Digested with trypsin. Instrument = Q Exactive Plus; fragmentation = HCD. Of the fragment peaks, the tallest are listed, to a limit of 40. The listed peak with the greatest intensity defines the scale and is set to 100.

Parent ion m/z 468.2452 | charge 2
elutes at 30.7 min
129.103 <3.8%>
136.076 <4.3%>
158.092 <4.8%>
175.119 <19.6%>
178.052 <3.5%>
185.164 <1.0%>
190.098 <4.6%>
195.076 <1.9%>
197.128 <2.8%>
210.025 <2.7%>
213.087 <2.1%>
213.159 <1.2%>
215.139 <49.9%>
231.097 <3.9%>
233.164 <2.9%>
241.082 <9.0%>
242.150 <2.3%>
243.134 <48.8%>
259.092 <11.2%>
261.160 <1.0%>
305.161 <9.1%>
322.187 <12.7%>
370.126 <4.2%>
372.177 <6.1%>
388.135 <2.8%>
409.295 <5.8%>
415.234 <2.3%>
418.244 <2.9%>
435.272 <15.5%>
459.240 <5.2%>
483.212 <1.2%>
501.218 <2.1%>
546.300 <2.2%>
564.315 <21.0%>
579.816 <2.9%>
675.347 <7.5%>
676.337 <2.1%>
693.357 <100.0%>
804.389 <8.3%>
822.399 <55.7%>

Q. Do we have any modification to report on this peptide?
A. Nope.

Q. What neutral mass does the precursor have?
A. Multiplying (m/z − 1.00728) by 2 gives a neutral mass of 934.476 Da.

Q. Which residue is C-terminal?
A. It is arginine (R).

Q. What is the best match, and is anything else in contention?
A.
1) IEEELFR [99%]

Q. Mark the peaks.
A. y1-NH3 (158.092) | y1 (175.119) | a2 (215.139) | internal EE-CO (231.097) | internal LF-CO (233.164) | internal EE-H2O (241.082) | b2 (243.134) | internal EE (259.092) | internal LF (261.160) | y2-NH3 (305.161) | y2 (322.187) | internal EEE-H2O (370.126) | b3 (372.177) | internal EEE (388.135) | y3-NH3 (418.244) | y3 (435.272) | parent-H2O(2+) (459.240) | b4-H2O (483.212) | b4 (501.218) | y4-H2O (546.300) | y4 (564.315) | y5-H2O (675.347) | y5-NH3 (676.337) | y5 (693.357) | y6-H2O (804.389) | y6 (822.399)

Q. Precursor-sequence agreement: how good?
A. Compared with the calculated m/z (468.2453), the error amounts to -0.2 ppm.